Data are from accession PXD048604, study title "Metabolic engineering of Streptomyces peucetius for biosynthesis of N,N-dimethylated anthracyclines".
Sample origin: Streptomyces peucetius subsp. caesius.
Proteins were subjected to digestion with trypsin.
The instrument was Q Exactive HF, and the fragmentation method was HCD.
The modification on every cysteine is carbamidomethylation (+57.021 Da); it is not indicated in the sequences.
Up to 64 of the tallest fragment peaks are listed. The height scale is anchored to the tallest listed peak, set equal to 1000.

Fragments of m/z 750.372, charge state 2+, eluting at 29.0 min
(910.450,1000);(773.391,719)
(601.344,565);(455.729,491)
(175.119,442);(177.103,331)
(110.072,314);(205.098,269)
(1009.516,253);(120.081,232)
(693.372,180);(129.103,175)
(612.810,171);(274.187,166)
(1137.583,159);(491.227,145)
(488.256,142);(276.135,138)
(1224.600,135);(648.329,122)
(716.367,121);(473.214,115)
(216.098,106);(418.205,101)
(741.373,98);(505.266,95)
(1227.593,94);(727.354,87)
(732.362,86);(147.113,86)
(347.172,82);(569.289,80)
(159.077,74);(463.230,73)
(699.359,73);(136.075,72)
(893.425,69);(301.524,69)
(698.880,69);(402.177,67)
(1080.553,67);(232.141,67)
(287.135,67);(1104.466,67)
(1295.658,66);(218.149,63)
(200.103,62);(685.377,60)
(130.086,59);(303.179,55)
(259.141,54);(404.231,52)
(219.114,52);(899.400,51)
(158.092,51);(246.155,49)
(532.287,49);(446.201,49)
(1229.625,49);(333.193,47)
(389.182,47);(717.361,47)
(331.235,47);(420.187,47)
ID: GFASGAVHGDLGQGAR 0.99
Modified residues: none; Monoisotopic mass: 1498.7277 Da; Cleavages seen: 13 of 15; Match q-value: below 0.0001; Protein: RNA helicase (OGH68_24125, A0ABY6IEF9); Taxon: Streptomyces peucetius; Precursor neutral mass: 1498.729 Da; Order not fixed by the main ion series: G1-F2, G12-Q13
Ion assignments: 910.450 = y9, 773.391 = y8, 601.344 = y6, 455.729 = y9++, 175.119 = y1, 177.103 = a2, 110.072 = immonium H, 205.098 = b2, 1009.516 = y10, 120.081 = immonium F, 612.810 = y13++, 1137.583 = y12, 491.227 = b6, 488.256 = y5, 276.135 = b3, 1224.600 = y13, 648.329 = y14++, 716.367 = y7, 473.214 = b6-H2O, 216.098 = int ASG, 741.373 = parent-H2O++, 505.266 = y10++, 727.354 = b8, 569.289 = y12++, 159.077 = int AS, 463.230 = a6, 699.359 = a8, 893.425 = y9-NH3, 402.177 = b5-H2O, 1080.553 = y11, 287.135 = int ASGA, 1295.658 = y14, 303.179 = y3, 219.114 = int FA, 899.400 = b10, 158.092 = y1-NH3, 246.155 = y2, 420.187 = b5